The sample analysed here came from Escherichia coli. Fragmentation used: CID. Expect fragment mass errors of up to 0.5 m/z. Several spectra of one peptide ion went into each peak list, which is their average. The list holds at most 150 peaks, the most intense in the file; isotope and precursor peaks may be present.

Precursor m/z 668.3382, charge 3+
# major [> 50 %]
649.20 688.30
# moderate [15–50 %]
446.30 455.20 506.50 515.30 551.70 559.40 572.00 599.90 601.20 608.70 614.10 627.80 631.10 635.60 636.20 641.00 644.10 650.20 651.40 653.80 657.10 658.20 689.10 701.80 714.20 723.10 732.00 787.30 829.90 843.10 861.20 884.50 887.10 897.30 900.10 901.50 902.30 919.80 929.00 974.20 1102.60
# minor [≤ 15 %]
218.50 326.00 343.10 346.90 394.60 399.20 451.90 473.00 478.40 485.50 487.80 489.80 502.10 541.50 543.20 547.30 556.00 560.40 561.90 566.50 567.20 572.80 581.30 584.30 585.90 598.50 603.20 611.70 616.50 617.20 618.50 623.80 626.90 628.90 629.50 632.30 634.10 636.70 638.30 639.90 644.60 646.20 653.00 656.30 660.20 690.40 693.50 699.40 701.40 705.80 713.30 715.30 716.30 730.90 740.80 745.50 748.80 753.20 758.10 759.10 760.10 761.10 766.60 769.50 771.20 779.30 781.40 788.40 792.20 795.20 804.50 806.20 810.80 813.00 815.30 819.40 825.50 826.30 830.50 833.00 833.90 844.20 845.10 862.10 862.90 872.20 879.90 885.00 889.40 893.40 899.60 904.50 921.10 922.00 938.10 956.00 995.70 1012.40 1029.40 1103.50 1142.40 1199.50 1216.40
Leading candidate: ETLEQMEIQNVELDLAK
Probability: 99%
Modifications: none | Theoretical neutral mass: 2001.9929 Da | From protein: Signal transduction histidine-protein kinase BarA (barA, P0AEC5) | Protein positions: 267-283 | Taxon: Escherichia coli | Order not fixed by the main ion series: E1-T2, E4-Q5, D14-L15, A16-K17
Interpreted peaks:
y4	446.30
y5	559.40
y6	688.30
y7	787.30
y8	901.50
y9	1029.40
y9 2+	515.30
y10 2+	572.00
y11 2+	636.20
y12 2+	701.80
y14 2+	830.50
y15 2+	887.10
b5	601.20
b7	861.20
b8 2+	487.80
b9 2+	551.70
b10	1216.40
b10 2+	608.70
b11 2+	658.20
b13 2+	779.30
b15 2+	893.40
b3-H2O	326.00
b11-H2O 2+	649.20
y5 isotope	560.40
b7 isotope	862.10